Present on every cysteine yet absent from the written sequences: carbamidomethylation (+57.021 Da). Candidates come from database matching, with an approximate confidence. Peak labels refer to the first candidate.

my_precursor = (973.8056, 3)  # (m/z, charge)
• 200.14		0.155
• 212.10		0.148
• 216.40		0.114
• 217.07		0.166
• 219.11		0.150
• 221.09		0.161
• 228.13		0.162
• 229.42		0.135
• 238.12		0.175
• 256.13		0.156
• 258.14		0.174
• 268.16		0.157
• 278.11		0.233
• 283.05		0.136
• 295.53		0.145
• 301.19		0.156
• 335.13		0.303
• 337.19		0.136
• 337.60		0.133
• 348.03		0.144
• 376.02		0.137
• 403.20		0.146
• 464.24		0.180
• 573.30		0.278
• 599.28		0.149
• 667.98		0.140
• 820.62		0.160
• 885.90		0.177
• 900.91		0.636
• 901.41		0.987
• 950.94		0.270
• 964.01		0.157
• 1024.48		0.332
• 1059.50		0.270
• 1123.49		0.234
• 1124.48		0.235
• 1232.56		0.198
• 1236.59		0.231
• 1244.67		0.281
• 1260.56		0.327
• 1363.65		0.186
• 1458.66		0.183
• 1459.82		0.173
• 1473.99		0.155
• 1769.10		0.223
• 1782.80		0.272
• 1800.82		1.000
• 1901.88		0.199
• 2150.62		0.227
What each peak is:
mz,ion
464.24,y4
1123.49,y10
1260.56,y11
1800.82,y16
900.91,y16++
1059.50,y19++
1236.59,y23++
258.14,y2-H2O
1782.80,y16-H2O
599.28,b6-NH3
238.12,int(PAS-H2O)
256.13,int(PAS)
335.13,int(GYN)
573.30,int(PASVAF)
901.41,y16++ 13C
Best candidate: IGYNPASVAFVPISGWHGDNMLETSEK
Probability correct: 60%
Measured neutral mass: 2918.395 Da

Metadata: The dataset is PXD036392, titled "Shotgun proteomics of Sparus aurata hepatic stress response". Organism: Sparus aurata. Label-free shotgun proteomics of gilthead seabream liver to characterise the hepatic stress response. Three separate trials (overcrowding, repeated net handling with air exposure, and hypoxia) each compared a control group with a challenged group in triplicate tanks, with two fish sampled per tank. Recorded for this sample: material: liver; trial: overcrowding; time: 54 days. Proteins were digested with trypsin. Measured on Q Exactive.